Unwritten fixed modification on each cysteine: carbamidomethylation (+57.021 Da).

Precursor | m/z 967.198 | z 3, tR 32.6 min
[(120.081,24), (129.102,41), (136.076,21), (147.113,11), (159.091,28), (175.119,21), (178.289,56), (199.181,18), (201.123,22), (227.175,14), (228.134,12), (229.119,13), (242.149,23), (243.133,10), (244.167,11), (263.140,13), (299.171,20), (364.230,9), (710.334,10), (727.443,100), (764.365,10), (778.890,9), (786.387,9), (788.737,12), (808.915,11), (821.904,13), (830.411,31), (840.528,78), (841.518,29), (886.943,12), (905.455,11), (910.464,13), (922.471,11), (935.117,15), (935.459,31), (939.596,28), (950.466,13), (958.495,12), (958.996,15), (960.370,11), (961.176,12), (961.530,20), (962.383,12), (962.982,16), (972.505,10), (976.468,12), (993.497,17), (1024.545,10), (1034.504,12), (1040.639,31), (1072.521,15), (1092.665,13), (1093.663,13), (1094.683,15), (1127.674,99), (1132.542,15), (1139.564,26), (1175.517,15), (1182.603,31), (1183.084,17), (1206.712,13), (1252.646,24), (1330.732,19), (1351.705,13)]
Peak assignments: 727.44 (y6), 1127.67 (y10), 840.53 (y7), 830.41 (b16++), 1040.64 (y9), 939.60 (y8), 242.15 (b2), 175.12 (y1), 299.17 (b3), 821.90 (b16-NH3++), 961.18 (parent-H2O+++), 886.94 (b17++), 364.23 (y6++)
Proposed sequence: LQGATCSNNKLSLSNAISTVLPLTQLR (90%)
Modifications: only the fixed ones; Formula: C123H215N37O41S; Theoretical neutral mass: 2898.5597 Da; Matched intensity: 36%; Bond coverage: 9 of 26; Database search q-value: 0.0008; Source protein: Cytoplasmic dynein 1 heavy chain 1 (Dync1h1, Q9JHU4); Species: Mus musculus; Observed mass: 2898.572 Da; Order taken from the database: L1-Q2, A4-A16, P22-L26

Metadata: The sample analysed here came from Mus musculus. Recorded for this sample: material: chromatoid body from testis; genotype: Smg6 germ-cell conditional knockout (Ngn3-Cre); extract: DDX4 immunoprecipitation (chromatoid body isolation). Peptides were generated by digestion with trypsin. Setup: LTQ Orbitrap Elite, HCD.